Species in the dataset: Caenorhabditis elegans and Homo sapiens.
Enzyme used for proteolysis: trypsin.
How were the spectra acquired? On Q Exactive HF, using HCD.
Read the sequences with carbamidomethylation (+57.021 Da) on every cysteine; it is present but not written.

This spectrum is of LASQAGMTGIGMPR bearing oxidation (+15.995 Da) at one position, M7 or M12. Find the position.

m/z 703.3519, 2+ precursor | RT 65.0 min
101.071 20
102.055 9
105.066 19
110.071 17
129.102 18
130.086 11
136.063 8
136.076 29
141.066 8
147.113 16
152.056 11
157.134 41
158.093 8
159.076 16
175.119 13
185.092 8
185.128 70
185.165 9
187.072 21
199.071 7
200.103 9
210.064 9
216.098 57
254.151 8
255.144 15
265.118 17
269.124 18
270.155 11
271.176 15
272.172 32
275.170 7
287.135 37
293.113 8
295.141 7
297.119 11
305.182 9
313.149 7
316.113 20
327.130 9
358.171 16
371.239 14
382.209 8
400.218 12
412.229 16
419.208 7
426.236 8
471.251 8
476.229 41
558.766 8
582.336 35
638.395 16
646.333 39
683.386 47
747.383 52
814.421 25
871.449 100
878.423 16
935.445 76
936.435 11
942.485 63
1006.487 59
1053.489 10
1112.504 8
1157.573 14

So it is M12: LASQAGMTGIGM(ox)PR. With the modification on M12 there is a fit to y4 at 476.229, y6 at 646.333 and y7 at 747.383; with it on M7 there is not.

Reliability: high, 99%
Matched peaks:
immonium Q 101.071
a2 157.134
y1-17 158.093
y1 175.119
b2 185.128
b3-18 254.151
y2-17 255.144
int(ASQ-18) 269.124
y2 272.172
int(ASQ) 287.135
int(ASQA) 358.171
b4-18 382.209
b4 400.218
y4-64 412.229
y3 419.208
b5 471.251
y4 476.229
y11-18(2+) 558.766
y6-64 582.336
y6 646.333
y7-64 683.386
y7 747.383
y8-64 814.421
y9-64 871.449
y8 878.423
y9 935.445
y10-64 942.485
y10 1006.487
y12-64 1157.573